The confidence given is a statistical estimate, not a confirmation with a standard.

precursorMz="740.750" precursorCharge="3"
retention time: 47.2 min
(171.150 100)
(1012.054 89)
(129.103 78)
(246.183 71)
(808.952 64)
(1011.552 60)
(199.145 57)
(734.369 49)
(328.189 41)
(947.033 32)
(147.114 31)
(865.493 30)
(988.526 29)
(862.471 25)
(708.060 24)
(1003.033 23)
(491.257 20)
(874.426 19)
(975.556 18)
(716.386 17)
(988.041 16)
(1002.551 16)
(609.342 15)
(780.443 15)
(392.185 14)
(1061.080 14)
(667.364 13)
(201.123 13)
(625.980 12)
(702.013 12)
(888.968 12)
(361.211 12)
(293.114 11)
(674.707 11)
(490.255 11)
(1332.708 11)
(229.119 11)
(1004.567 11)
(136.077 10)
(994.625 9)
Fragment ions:
y1 +K: 147.114
y2 +V: 246.183
y3 +D: 361.211
y4 +E: 490.255
y6 +MI: 734.369
y7 +K: 862.471
y8 +L: 975.556
y10²⁺ +EL: 609.342
y11 +D: 1332.708
y12²⁺ +V: 716.386
y13²⁺ +K: 780.443
y14²⁺ +G: 808.952
y15²⁺ +I: 865.493
y16²⁺ +Y: 947.033
y17²⁺ +E: 1011.552
y18²⁺ +V: 1061.080
b2 +VV: 199.145
b3 +E: 328.189
b4 +Y: 491.257
b17²⁺: 988.041
y1-H2O: 129.103
y17-H2O²⁺: 1002.551
y17-NH3²⁺: 1003.033
a2: 171.150
int VE-CO: 201.123
int VE: 229.119
int EY: 293.114
int VEY: 392.185
Imm-Y: 136.077
y17²⁺ isotope: 1012.054
Best match: VVEYIGKVDELLKMIEDVK (high, 99%)
Calculated monoisotopic mass: 2219.2123 Da
Explained intensity: 86%
Backbone bonds with an ion: 16 of 18
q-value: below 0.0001
Protein: Uncharacterized protein (C3Y92_17685, A0A4P6HQB5)
Position in protein: 163-181
Neutral mass: 2219.228 Da
Residues whose order the peaks leave open: E10-L11, M14-I15

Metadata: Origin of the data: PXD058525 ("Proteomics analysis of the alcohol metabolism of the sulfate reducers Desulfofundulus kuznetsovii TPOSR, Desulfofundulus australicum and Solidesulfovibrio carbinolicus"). Sample conditions: material: cells; genotype: wild type; treatment: electron donor: ethanol; dose: 20 mM; medium: sulfate basal medium with cobalt and vitamin B12; time: mid-exponential phase. Digestion enzyme: trypsin. Which instrument and fragmentation? Orbitrap Exploris 480 and HCD.